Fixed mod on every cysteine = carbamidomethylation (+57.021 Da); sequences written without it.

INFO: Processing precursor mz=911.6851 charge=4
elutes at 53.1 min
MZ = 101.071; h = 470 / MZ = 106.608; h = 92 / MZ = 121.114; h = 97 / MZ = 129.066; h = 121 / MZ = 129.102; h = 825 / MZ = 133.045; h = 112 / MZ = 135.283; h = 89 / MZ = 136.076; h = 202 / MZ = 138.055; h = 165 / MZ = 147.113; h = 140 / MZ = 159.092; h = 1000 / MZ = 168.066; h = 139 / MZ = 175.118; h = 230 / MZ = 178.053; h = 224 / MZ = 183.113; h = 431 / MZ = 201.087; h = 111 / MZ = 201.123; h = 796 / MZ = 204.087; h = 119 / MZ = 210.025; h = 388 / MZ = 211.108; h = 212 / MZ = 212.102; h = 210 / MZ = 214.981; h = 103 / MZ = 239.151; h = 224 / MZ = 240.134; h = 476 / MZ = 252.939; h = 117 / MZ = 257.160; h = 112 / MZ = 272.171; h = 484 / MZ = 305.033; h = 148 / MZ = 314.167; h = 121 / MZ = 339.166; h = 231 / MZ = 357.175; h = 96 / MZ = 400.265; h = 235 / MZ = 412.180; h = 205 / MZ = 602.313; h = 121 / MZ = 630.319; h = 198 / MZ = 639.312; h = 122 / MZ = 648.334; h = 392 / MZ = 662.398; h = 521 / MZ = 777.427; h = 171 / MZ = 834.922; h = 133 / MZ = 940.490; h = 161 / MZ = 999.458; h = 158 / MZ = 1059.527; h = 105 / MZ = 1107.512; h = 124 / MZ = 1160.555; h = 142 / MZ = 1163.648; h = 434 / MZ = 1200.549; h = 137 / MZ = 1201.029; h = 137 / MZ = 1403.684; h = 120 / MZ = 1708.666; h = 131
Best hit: EVQKYPNAELAWCQEEHKNQGYYDYVKPR at M+1 (probable)
Theoretical neutral mass: 3641.6998 Da; Bond coverage: 12 of 28; Organism: Homo sapiens; Order not fixed by the main ion series: E1-Q3, K4-Y5, P6-E9, L10-A11, C13-Q20, G21-Y22, Y25-V26
Ions assigned:
imm(W) 159.092
a2 201.123
y5 662.398
y2 272.171
imm(Q) 101.071
b5 648.334
y3 400.265
b3-H2O 339.166
y1 175.118
b2-H2O 211.108
internal PN 212.102
internal PNAE 412.180
imm(Y) 136.076
b5-H2O 630.319
y6 777.427
y7 940.490
y9 1160.555
y18^2 1200.549
y17^2 1107.512
y7^3 314.167
internal QK 257.160
internal AE 201.087
b9 1059.527
b3 357.175

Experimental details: Taxon: Homo sapiens. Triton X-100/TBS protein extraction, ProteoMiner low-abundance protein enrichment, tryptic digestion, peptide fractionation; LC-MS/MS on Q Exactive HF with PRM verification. Sample conditions: material: colon tissue; method: LC-MS/MS, Q Exactive HF. Digestion protease: trypsin. Fragmentation mode: HCD.